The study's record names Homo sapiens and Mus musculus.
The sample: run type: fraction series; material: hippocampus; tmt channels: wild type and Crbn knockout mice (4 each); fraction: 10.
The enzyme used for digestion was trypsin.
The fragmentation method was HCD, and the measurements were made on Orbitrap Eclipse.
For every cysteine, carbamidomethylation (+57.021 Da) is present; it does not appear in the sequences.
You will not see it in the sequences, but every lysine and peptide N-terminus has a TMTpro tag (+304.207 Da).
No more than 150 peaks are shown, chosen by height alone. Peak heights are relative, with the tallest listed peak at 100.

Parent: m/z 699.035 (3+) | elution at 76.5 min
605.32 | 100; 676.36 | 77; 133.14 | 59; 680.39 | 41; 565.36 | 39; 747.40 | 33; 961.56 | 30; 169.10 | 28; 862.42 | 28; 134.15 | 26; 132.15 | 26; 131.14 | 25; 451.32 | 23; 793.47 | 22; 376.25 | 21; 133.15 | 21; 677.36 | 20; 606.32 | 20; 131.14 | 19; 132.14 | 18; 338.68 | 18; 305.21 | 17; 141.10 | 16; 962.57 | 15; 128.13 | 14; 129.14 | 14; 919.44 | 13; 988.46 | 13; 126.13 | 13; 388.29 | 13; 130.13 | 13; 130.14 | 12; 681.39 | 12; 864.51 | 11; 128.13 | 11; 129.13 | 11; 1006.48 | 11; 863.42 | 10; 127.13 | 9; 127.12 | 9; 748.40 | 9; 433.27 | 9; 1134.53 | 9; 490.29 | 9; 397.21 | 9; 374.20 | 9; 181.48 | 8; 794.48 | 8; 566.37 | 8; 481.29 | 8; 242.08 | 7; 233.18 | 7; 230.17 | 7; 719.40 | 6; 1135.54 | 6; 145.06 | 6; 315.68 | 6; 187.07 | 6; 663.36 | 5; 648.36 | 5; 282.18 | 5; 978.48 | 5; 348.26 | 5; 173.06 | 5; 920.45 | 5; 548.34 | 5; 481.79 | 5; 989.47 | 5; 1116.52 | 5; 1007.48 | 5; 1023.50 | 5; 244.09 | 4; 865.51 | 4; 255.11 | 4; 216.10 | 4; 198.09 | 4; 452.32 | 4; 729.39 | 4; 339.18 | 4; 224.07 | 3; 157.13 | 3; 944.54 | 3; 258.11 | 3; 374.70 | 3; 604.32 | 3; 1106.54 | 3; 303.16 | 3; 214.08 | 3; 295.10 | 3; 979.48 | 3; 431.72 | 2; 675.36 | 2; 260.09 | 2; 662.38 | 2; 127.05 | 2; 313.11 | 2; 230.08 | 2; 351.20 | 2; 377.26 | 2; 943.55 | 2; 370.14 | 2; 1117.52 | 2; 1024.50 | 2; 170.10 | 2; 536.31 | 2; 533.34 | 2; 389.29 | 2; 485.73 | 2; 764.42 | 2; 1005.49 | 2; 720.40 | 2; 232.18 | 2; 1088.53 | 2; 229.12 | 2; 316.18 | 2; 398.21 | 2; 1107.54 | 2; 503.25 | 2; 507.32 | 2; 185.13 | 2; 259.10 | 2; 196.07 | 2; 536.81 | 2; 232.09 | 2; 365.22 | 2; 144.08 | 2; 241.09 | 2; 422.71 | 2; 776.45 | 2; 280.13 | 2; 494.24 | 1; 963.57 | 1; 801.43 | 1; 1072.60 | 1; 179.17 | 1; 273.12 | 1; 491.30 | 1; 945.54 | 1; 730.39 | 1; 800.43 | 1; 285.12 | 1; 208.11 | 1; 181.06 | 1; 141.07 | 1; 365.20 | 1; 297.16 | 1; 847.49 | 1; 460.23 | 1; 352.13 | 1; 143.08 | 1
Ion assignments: 451.32 -> y1 +K, 565.36 -> y2 +N, 680.39 -> y3 +D, 793.47 -> y4 +L, 864.51 -> y5 +A, 961.56 -> y6 +P, 481.29 -> y6^2, 376.25 -> b1 +A, 433.27 -> b2 +G, 490.29 -> b3 +G, 605.32 -> b4 +D, 676.36 -> b5 +A, 747.40 -> b6 +A, 862.42 -> b7 +D, 919.44 -> b8 +G, 1006.48 -> b9 +S, 1134.53 -> b10 +Q, 548.34 -> y2-NH3, 662.38 -> y3-H2O, 663.36 -> y3-NH3, 776.45 -> y4-NH3, 847.49 -> y5-NH3, 943.55 -> y6-H2O, 944.54 -> y6-NH3, 1072.60 -> y7-NH3, 536.31 -> y7-H2O^2, 729.39 -> b6-H2O, 988.46 -> b9-H2O, 1116.52 -> b10-H2O, 348.26 -> a1, 648.36 -> a5, 719.40 -> a6, 978.48 -> a9, 1106.54 -> a10, 127.05 -> int GS-H2O, 141.10 -> int PA-CO, 143.08 -> int AA, 145.06 -> int GS, 157.13 -> int AL-CO, 169.10 -> int PA, 173.06 -> int GD, 185.13 -> int AL, 187.07 -> int DA, 198.09 -> int SQ-H2O, 216.10 -> int SQ, 229.12 -> int LD, 230.08 -> int DN, 242.08 -> int DGS-H2O, 244.09 -> int GDA, 255.11 -> int GSQ-H2O, 258.11 -> int DAA, 260.09 -> int DGS, 273.12 -> int GSQ, 282.18 -> int PAL, 297.16 -> int QPA, 397.21 -> int PALD, 305.21 -> whole tag, 126.13 -> tag reporter, 127.12 -> tag reporter, 127.13 -> tag reporter, 128.13 -> tag reporter, 128.13 -> tag reporter, 129.13 -> tag reporter, 129.14 -> tag reporter, 130.13 -> tag reporter, 130.14 -> tag reporter, 131.14 -> tag reporter, 131.14 -> tag reporter, 132.14 -> tag reporter, 132.15 -> tag reporter, 133.14 -> tag reporter, 133.15 -> tag reporter, 134.15 -> tag reporter, 170.10 -> int PA iso1, 377.26 -> b1 iso1, 398.21 -> int PALD iso1, 452.32 -> y1 iso1, 481.79 -> y6^2 iso1, 491.30 -> b3 iso1, 536.81 -> y7-H2O^2 iso1, 566.37 -> y2 iso1, 606.32 -> b4 iso1, 677.36 -> b5 iso1, 681.39 -> y3 iso1, 720.40 -> a6 iso1, 730.39 -> b6-H2O iso1, 748.40 -> b6 iso1, 794.48 -> y4 iso1, 863.42 -> b7 iso1, 865.51 -> y5 iso1, 920.45 -> b8 iso1, 945.54 -> y6-NH3 iso1, 962.57 -> y6 iso1, 963.57 -> y6 iso2, 979.48 -> a9 iso1, 989.47 -> b9-H2O iso1, 1007.48 -> b9 iso1, 1107.54 -> a10 iso1, 1117.52 -> b10-H2O iso1, 1135.54 -> b10 iso1
First choice: AGGDAADGSQPALDNK (confidence 99%)
Modified residues: only the fixed ones
Theoretical neutral mass: 2094.0839 Da
Backbone bonds with an ion: 15 of 15
Protein match: CLIP-associating protein 2 (Clasp2, Q8BRT1)
Position in protein: 978-993
Precursor neutral mass: 2094.083 Da